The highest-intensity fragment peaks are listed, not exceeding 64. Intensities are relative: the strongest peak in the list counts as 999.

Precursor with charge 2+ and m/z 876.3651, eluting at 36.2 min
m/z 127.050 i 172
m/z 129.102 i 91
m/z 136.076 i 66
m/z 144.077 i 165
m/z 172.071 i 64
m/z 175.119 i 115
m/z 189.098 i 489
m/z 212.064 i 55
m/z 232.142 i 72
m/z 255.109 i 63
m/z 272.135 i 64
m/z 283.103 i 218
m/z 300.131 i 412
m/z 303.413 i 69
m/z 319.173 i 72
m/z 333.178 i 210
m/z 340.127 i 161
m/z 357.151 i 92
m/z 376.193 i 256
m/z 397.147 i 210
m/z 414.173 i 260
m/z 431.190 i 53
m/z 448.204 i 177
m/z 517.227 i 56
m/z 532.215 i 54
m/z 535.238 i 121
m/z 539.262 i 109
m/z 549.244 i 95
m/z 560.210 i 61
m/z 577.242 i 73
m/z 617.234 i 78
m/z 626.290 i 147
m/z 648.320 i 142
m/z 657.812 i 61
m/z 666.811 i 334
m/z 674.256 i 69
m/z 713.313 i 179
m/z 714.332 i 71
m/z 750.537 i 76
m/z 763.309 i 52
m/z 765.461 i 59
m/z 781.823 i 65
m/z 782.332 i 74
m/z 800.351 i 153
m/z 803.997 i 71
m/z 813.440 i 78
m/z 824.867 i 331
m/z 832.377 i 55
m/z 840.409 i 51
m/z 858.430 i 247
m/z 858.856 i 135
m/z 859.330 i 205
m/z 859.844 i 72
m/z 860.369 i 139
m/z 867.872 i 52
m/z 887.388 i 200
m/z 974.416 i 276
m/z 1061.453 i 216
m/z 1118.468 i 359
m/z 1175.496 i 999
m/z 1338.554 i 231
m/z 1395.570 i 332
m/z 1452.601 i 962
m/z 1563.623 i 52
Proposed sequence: (cam)-NQGGYGGSSSSSSYGSGR - long shot, 25%; or something else - likely, 75%
Assigned peaks:
1175.496,y13
1452.601,y16
300.131,b2
1118.468,y12
1395.570,y15
974.416,y10
414.173,b4
376.193,y4
1338.554,y14
283.103,b2-NH3
1061.453,y11
397.147,b4-NH3
887.388,y9
713.313,y7
144.077,a1
340.127,b3-NH3
800.351,y8
626.290,y6
175.119,y1
539.262,y5
549.244,a5
357.151,b3
617.234,b6-NH3
782.332,y8-H2O
577.242,b5
232.142,y2
319.173,y3
674.256,b7-NH3
136.076,imm. Y
781.823,y17-H2O++
272.135,a2
172.071,b1
560.210,b5-NH3
1563.623,y17-NH3

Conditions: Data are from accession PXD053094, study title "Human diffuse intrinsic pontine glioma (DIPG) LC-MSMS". Sample origin: Homo sapiens. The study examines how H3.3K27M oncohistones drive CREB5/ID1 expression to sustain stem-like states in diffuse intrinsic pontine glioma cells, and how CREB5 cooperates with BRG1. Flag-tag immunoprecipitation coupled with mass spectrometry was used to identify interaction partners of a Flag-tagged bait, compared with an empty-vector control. Conditions of this sample: material: anti-Flag immunoprecipitate from whole-cell lysate; extract: Flag affinity pull-down, SDS-PAGE gel bands. The peptides result from digestion with trypsin. For these measurements the instrument was Q Exactive HF and fragmentation was done by HCD.